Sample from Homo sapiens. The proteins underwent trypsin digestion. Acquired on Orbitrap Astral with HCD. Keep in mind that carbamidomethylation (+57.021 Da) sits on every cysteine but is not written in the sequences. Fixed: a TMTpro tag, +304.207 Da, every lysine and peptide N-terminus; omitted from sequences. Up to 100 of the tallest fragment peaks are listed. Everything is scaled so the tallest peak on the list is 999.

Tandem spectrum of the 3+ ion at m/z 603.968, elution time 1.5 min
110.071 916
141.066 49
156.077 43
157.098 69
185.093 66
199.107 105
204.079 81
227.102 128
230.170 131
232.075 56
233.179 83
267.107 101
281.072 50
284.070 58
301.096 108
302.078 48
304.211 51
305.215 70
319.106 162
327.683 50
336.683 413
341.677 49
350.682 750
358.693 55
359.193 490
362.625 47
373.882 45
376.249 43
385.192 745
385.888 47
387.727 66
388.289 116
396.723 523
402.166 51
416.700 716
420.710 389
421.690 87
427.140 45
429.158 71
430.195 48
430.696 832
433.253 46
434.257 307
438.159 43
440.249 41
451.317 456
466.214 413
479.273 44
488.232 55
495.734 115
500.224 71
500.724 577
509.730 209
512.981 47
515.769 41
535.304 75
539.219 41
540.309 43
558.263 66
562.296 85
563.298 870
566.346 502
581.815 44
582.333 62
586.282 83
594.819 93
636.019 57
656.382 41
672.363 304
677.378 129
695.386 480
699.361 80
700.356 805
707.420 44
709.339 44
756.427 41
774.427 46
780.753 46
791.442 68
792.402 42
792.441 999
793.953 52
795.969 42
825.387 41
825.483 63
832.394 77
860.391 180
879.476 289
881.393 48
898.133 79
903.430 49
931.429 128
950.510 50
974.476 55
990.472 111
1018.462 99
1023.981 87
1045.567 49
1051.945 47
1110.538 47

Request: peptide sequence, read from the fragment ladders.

Precursor at m/z 603.968 and 3+, hence neutral mass 1808.882 Da.

y ions, from the C-terminus, starting at water plus a proton (19.018):
y1 451.317: +432.299 = K(+304.21)
y2 566.346: +115.029 = D
y3 695.386: +129.040 = E
y4 792.441: +97.055 = P
y5 879.476: +87.035 = S
y6 950.510: +71.034 = A
y7 1110.538: +160.028 = C(+57.02)
The whole peptide (MH+) lies 699.35 above the last y ion, matching a gap, not read here

b ions in order from the N-terminus, measured from a proton (1.007):
b1 434.257: +433.250 = E with the terminal +304.21
b2 563.298: +129.041 = E
b3 700.356: +137.058 = H
b4 860.391: +160.035 = C(+57.02)
b5 931.429: +71.038 = A
b6 1018.462: +87.033 = S

Peptide: EEHCASPEDK | calculated mass: 1808.886 Da.

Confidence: 0.99
Fragment matches: 110.071 imm H, 157.098 internal SP-CO, 185.093 internal SP, 199.107 internal PE-CO, 204.079 internal CA-CO, 227.102 internal PE, 232.075 internal CA, 267.107 internal EH, 301.096 internal CAS-H2O, 305.215 intact tag, 319.106 internal CAS, 341.677 b3-H2O++, 350.682 b3++, 396.723 y4++, 421.690 b4-H2O++, 427.140 internal EHC, 429.158 internal SPED, 430.696 b4++, 434.257 b1, 451.317 y1, 466.214 b5++, 500.724 b6-H2O++, 509.730 b6++, 535.304 a2, 558.263 b7++, 563.298 b2, 566.346 y2, 672.363 a3, 677.378 y3-H2O, 695.386 y3, 700.356 b3, 774.427 y4-H2O, 792.441 y4, 832.394 a4, 860.391 b4, 879.476 y5, 903.430 a5, 931.429 b5, 950.510 y6, 1018.462 b6, 1110.538 y7